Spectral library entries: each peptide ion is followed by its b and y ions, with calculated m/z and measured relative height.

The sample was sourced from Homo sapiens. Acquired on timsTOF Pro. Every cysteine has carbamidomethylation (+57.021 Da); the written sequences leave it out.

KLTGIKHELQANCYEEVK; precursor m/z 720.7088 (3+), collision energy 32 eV
242.186	787 b2
246.181	564 y2
343.234	376 b3
375.224	764 y3
389.750	635 b7++
414.184	564 y6++
454.272	423 b8++
471.205	729 y7++
504.266	611 y4
510.814	517 b9++
513.340	353 b5
570.753	294 y9++
574.843	435 b10++
610.362	588 b11++
641.434	129 b6
667.330	717 y5
667.383	635 b12++
691.816	623 y11++
747.398	282 b13++
760.346	999 y12++
778.493	670 b7
824.393	235 y13++
828.930	599 b14++
893.451	752 b15++
907.536	635 b8
909.446	141 y15++
941.403	564 y7
957.973	729 b16++
959.970	458 y16++
1007.507	611 b17++
1012.440	529 y8
1016.512	681 y17++
1140.499	329 y9
1219.716	529 b11
1253.583	118 y10

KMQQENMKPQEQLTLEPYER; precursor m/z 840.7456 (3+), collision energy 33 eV
260.143	130 b2
388.201	311 b3
516.260	143 b4
564.278	467 y4
622.300	389 b10++
645.302	130 b5
693.320	467 y5
750.850	363 b12++
751.878	143 y12++
759.345	169 b6
806.404	480 y6
807.392	130 b13++
815.925	389 y13++
881.446	649 y14++
890.386	428 b7
907.452	311 y7
914.458	999 b15++
938.467	337 y15++
978.979	519 b16++
1018.481	700 b8
1020.536	156 y8
1131.047	532 y18++
1148.595	130 y9
1196.567	700 y19++
1502.749	143 y12

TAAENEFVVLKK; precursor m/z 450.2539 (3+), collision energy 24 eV
244.129	271 b3
275.208	238 y2
373.172	238 b4
388.292	192 y3
487.215	410 b5
487.360	999 y4
488.795	542 y8++
553.316	457 y9++
586.429	834 y5
588.835	470 y10++
616.257	152 b6
624.353	291 y11++
733.497	787 y6
862.540	152 y7
976.583	218 y8
1105.625	232 y9

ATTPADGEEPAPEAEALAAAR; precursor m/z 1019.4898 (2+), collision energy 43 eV
246.156	490 y2
274.140	462 b3
317.193	820 y3
388.230	820 y4
501.314	575 y5
557.257	217 b6
572.352	528 y6
614.278	207 b7
743.321	94 b8
772.431	999 y8
872.363	726 b9
998.527	94 y10
1040.453	273 b11
1069.564	226 y11
1166.616	386 y12
1295.659	94 y13
1650.749	349 b17

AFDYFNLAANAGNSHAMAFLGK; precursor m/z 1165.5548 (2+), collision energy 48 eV
317.218	546 y3
334.140	893 b3
464.287	573 y4
497.203	999 b4
535.324	639 y5
644.271	759 b5
666.364	426 y6
737.401	919 y7
758.314	693 b6
871.398	972 b7
874.460	972 y8
942.436	400 b8
961.492	266 y9
1013.473	666 b9
1127.516	413 b10
1132.557	639 y11
1198.553	133 b11
1317.637	626 y13
1459.711	280 y15
1593.708	133 b15

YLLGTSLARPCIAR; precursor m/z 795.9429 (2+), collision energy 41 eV
277.155	723 b2
359.240	250 y3
390.239	198 b3
447.260	379 b4
519.271	327 y4
616.324	999 y5
772.425	103 y6
975.562	362 b9
1072.615	181 b10
1144.625	190 y10
1416.767	370 b13

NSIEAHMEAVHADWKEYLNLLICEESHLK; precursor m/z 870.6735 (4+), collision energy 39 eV
315.166	615 b3
397.256	471 y3
444.209	538 b4
451.705	365 y7++
484.288	317 y4
508.247	250 y8++
515.246	442 b5
564.790	211 y9++
610.280	490 b11++
613.330	106 y5
621.332	557 y10++
645.798	451 b12++
652.305	615 b6
703.312	317 b13++
734.895	634 y12++
742.373	778 y6
783.345	106 b7
796.352	577 b14++
902.404	634 y7
912.388	106 b8
924.920	836 b16++
983.425	413 b9
1006.452	480 b17++
1015.488	999 y8
1062.994	259 b18++
1082.494	144 b10
1120.016	394 b19++
1128.572	317 y9
1131.067	519 y18++
1176.557	230 b20++
1219.552	240 b11
1233.099	634 b21++

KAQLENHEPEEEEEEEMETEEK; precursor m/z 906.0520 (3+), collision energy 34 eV
475.738	742 b8++
506.246	571 y4
653.307	185 b11++
821.426	742 b7
883.843	999 y14++
895.371	571 y7
948.365	157 y15++
950.469	528 b8
1024.414	371 y8
1156.479	285 b19++
1282.499	599 y10
1411.542	571 y11

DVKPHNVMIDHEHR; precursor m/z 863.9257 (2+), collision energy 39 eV
312.178	490 y2
343.198	174 b3
440.250	382 b4
441.220	382 y3
577.309	396 b5
578.279	999 y4
691.352	496 b6
693.306	382 y5
790.421	503 b7
806.390	315 y6
921.461	174 b8
937.431	282 y7
1034.545	221 b9
1036.499	181 y8
1149.572	275 b10
1150.542	161 y9
1287.601	80 y10
1384.654	335 y11
1552.733	255 b13

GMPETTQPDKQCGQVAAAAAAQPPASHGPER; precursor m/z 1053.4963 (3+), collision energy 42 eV
401.214	819 y3
458.236	234 y4
474.238	457 y9++
595.295	106 y5
682.327	606 y6
715.860	298 y15++
745.319	287 b7
779.835	170 b14++
829.369	478 b15++
850.417	478 y8
864.888	106 b16++
935.925	128 b18++
947.469	478 y9
971.443	244 b19++
1037.498	106 y21++
1042.480	521 b21++
1075.528	372 y10
1101.545	404 y22++
1106.510	117 b22++
1146.565	383 y11
1207.585	117 y24++
1217.602	128 y12
1271.614	106 y25++
1322.138	999 y26++
1430.714	351 y15